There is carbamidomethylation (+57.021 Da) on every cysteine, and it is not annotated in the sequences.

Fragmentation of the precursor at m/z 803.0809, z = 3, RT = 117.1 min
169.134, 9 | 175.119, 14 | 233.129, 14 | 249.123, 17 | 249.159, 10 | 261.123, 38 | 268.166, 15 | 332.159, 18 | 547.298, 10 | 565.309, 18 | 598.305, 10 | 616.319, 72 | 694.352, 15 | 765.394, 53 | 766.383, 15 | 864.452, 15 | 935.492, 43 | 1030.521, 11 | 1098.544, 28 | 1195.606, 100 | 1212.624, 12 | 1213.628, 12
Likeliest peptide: LYGSDPGLPVAAAPYAVAEYGVAR (strong)
Precursor mass error: -0.5 ppm
Share of listed intensity explained: 76%
Protein match: Protein kinase domain-containing protein (CHLRE_14g630750v5, A0A2K3CYN4)
Residues: 370-393
Organism: Chlamydomonas reinhardtii
Measured neutral mass: 2406.221 Da
Explained peaks: 175.119 (y1 +R) | 565.309 (y5) | 694.352 (y6 +E) | 765.394 (y7 +A) | 864.452 (y8 +V) | 935.492 (y9 +A) | 1098.544 (y10 +Y) | 1195.606 (y11 +P) | 598.305 (y11(2+)) | 1212.624 (b13) | 249.159 (a2) | 233.129 (PY-CO internal) | 261.123 (PY internal) | 268.166 (PGL internal) | 332.159 (APY internal) | 1213.628 (b13 iso1)

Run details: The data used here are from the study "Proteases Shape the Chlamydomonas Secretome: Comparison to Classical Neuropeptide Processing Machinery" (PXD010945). Species sampled: Chlamydomonas reinhardtii. The protease used was trypsin. Instrument = Orbitrap Fusion.